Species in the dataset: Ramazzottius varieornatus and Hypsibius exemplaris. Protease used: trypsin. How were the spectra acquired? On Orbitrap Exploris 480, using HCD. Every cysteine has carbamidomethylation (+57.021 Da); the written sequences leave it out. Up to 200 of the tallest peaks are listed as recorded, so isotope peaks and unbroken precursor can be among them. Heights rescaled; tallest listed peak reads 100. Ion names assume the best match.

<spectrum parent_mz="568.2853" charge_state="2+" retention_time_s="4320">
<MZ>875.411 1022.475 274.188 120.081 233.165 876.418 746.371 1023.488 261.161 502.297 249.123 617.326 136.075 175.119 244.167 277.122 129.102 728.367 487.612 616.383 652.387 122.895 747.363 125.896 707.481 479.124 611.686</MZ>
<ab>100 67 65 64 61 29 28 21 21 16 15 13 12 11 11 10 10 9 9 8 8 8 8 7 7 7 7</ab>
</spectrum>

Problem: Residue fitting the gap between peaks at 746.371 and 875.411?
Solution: The residue matching the gap of 129.040 is glutamate (E), residue mass 129.043.

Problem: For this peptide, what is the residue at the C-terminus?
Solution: R, that is, arginine.

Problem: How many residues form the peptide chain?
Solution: 9 residues long.

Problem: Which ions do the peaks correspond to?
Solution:
* 175.119 = y1 +R
* 274.188 = y2 +V
* 502.297 = y4 +LD
* 617.326 = y5 +D
* 746.371 = y6 +E
* 875.411 = y7 +E
* 1022.475 = y8 +F
* 261.161 = b2 +IF
* 747.363 = b6
* 728.367 = y6-H2O
* 233.165 = a2
* 120.081 = F immonium
* 876.418 = y7 13C
* 1023.488 = y8 13C

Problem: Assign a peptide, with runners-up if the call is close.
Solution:
1. IFEEDLDVR (confidence 0.99)